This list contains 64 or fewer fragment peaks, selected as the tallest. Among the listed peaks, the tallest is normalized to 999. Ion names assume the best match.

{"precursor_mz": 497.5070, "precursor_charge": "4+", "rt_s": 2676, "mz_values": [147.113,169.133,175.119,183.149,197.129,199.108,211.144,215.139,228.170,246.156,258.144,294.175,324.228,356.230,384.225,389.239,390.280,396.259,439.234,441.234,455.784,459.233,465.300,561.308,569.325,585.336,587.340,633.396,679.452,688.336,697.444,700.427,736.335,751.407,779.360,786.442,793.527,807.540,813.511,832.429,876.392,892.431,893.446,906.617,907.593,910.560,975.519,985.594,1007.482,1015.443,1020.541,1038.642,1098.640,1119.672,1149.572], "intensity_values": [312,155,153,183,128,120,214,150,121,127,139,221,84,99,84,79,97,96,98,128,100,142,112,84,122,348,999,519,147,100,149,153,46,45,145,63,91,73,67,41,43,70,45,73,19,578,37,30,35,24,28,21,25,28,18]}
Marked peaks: 147.113: y1, 779.360: y7, 892.431: y8, 1020.541: y9, 1149.572: y10, 688.336: y12²⁺, 459.233: y12³⁺, 396.259: b4
Rank 1: KAPVTDPEEKLGMDDLTK - very likely, 90%
Mods: none
Elemental formula: C85H143N21O31S
Monoisotopic mass: 1985.9980 Da
Explained intensity: 12%
Bonds covered: 7 of 17
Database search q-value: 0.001
From protein: Sister chromatid cohesion protein PDS5 homolog B (Pds5b, Q4VA53)
Species: Mus musculus
Precursor neutral mass: 1985.999 Da
Further peaks fit a co-eluting peptide: VKGGLKPLIPTLEK (3+, m/z 498.32): 228.170: b2, 389.239: y3, 587.340: y5, 700.427: y6, 793.527: b8, 813.511: y7, 906.617: b9, 910.560: y8

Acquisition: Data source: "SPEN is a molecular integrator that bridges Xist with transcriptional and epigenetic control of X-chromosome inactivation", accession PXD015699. Organism of origin: Mus musculus. The sample: material: nuclear extract; extract: GFP-trap immunoprecipitate. The protease here was trypsin. The spectra come from Q Exactive HF-X, and fragmentation was by HCD.